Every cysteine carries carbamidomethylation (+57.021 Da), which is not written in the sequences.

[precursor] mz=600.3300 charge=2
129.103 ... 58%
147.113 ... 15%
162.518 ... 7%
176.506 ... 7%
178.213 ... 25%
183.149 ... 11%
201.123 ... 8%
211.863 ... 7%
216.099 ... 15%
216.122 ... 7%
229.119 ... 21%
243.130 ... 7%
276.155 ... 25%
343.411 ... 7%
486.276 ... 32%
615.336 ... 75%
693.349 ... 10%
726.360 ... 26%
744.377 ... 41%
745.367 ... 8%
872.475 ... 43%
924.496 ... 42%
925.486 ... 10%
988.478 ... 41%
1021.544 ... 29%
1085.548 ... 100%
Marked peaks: y1 +K (147.113), y2 +E (276.155), y5 +PIE (615.336), y6 +E (744.377), y7 +K (872.475), y8^2 +V (486.276), b2 +LD (229.119), b8 (924.496), y1-H2O (129.103), y6-H2O (726.360), a2 (201.123)
Best match: LDVKEPIEEK (99%)
Chemical formula: C53H90N12O19 | Organism: Trichoplusia ni | Precursor neutral mass: 1198.645 Da | Order not shown by the fragments: L1-D2, P6-E8

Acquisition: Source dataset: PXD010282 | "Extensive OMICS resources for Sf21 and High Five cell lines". The study covers Spodoptera frugiperda and Trichoplusia ni. Experimental condition: strain: High Five; material: cells; extract: tryptic peptides, high pH reversed-phase prefractionated; method: MaxQuant Andromeda peak list, HCD FTMS. Cleavage enzyme: trypsin. Fragment m/z values are singly charged equivalents where a charge could be assigned, and as recorded otherwise.